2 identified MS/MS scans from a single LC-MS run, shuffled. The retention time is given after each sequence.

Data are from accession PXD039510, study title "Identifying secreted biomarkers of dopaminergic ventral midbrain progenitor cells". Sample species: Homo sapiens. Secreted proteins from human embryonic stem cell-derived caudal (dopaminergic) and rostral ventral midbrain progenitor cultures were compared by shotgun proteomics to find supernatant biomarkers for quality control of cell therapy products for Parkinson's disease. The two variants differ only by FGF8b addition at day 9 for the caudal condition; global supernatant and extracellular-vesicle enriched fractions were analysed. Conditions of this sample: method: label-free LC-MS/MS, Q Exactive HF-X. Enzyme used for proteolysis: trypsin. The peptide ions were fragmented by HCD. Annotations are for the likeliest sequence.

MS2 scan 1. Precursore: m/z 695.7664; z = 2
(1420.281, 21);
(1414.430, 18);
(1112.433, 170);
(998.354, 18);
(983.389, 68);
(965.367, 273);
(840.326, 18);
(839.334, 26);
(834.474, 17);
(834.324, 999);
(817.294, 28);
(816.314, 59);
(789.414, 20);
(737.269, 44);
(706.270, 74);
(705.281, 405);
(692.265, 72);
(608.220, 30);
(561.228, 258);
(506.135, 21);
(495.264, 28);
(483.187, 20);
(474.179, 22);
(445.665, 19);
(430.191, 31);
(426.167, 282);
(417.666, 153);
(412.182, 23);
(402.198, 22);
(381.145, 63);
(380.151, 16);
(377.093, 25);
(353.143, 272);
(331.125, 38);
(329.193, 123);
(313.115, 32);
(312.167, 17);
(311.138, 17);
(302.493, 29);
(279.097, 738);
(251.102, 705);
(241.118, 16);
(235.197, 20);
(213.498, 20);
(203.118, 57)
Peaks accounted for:
834.324: y5+
279.097: b2+
251.102: a2+
426.167: b3+
965.367: y6+
1112.433: y7+
417.666: y5++
329.193: y3+
737.269: y4+
817.294: y5-NH3+
506.135: int(PC[Glutathione])
483.187: y6++
311.138: int(YF)
312.167: y3-NH3+
Peptide call: DYFMPC[Glutathione]PGR
Match confidence: 90%
Retention time: 76.4 min

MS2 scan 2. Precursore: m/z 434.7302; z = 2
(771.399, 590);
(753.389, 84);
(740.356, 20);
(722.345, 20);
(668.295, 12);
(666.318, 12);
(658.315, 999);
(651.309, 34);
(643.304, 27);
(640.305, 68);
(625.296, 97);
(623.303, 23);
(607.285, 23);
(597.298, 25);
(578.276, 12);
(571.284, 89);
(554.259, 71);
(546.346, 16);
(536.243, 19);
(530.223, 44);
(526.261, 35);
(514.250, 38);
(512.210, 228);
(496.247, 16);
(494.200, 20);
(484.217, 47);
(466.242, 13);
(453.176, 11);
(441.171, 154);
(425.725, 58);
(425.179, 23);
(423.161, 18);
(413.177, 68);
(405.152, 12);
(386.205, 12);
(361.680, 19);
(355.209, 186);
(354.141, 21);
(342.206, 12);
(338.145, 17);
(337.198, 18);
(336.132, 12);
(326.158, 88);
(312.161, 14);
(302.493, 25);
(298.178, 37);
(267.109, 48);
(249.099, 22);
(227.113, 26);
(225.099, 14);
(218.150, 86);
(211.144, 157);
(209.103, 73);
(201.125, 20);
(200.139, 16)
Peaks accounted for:
658.315: y6+
771.399: y7+
355.209: y3+
211.144: b2+
441.171: int(SSEH)
571.284: y5+
326.158: b6++
218.150: y2+
753.389: y7-H2O+
209.103: int(HA)
554.259: y5-NH3+
640.305: y6-H2O+
425.725: prec-H2O++
267.109: int(EH)
514.250: b5+
298.178: b3+
651.309: b6+
425.179: int(SEHA)
249.099: int(EH-H2O)
354.141: int(SEH)
201.125: y2-NH3+
722.345: b7+
361.680: b7++
337.198: y3-H2O+
338.145: int(EHA)
200.139: y2-H2O+
466.242: y4-H2O+
386.205: y7++
336.132: int(SEH-H2O)
Peptide call: PLSSEHAK
Match confidence: 99%
Retention time: 31.1 min